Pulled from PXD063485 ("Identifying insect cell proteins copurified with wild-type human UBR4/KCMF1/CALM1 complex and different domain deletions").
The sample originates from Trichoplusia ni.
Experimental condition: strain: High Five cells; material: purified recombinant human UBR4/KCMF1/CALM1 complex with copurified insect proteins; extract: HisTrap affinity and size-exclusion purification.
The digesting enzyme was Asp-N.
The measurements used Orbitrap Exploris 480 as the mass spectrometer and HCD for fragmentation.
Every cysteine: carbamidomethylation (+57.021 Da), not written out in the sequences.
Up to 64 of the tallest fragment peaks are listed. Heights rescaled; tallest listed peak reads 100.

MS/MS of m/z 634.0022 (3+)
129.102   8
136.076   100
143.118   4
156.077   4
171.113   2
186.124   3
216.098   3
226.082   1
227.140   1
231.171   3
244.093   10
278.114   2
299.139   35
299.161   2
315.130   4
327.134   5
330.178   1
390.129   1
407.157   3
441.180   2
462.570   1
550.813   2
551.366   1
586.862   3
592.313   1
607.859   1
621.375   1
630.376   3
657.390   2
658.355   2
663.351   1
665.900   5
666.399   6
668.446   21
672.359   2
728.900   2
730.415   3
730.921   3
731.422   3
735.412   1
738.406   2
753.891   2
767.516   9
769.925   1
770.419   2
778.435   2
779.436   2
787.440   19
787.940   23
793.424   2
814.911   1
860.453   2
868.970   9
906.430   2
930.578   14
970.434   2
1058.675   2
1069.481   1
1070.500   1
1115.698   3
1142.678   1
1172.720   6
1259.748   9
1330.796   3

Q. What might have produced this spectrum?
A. YYNEASGGKYVPRAILV, very high

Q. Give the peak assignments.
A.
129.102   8 ?
136.076   100 immonium Y
143.118   4 ?
156.077   4 ?
171.113   2 ?
186.124   3 internal GK
216.098   3 internal ASG
226.082   1 internal NE-H2O
227.140   1 ?
231.171   3 y(2)
244.093   10 internal NE
278.114   2 internal YN
299.139   35 a(2)
299.161   2 ?
315.130   4 internal NEA
327.134   5 b(2)
330.178   1 internal SGGK
390.129   1 ?
407.157   3 internal YNE
441.180   2 b(3)
462.570   1 ?
550.813   2 ?
551.366   1 internal PRAIL
586.862   3 y(11)++
592.313   1 ?
607.859   1 ?
621.375   1 y(12)-H2O++
630.376   3 y(12)++
657.390   2 y(13)-NH3++
658.355   2 ?
663.351   1 ?
665.900   5 y(13)++
666.399   6 y(13)++ 13C
668.446   21 y(6)
672.359   2 ?
728.900   2 ?
730.415   3 y(14)++
730.921   3 y(14)++ 13C
731.422   3 y(14)++ 13C2
735.412   1 ?
738.406   2 ?
753.891   2 ?
767.516   9 y(7)
769.925   1 ?
770.419   2 ?
778.435   2 y(15)-H2O++
779.436   2 ?
787.440   19 y(15)++
787.940   23 y(15)++ 13C
793.424   2 ?
814.911   1 ?
860.453   2 y(16)-NH3++
868.970   9 y(16)++
906.430   2 ?
930.578   14 y(8)
970.434   2 b(9)
1058.675   2 y(9)
1069.481   1 ?
1070.500   1 ?
1115.698   3 y(10)
1142.678   1 ?
1172.720   6 y(11)
1259.748   9 y(12)
1330.796   3 y(13)

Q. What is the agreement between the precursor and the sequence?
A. theoretical_mz=634.0036; error=-2.2 ppm.

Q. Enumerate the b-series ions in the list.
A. b2, b3 and b9.

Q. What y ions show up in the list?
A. y2, y6, y7, y8, y9, y10, y11, y12, y13, y14, y15 and y16.

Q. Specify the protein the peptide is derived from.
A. Tubulin beta chain (LOC113494443, A0A7E5VK44), residues 50 to 66; it is shared, with other genes numbering 1.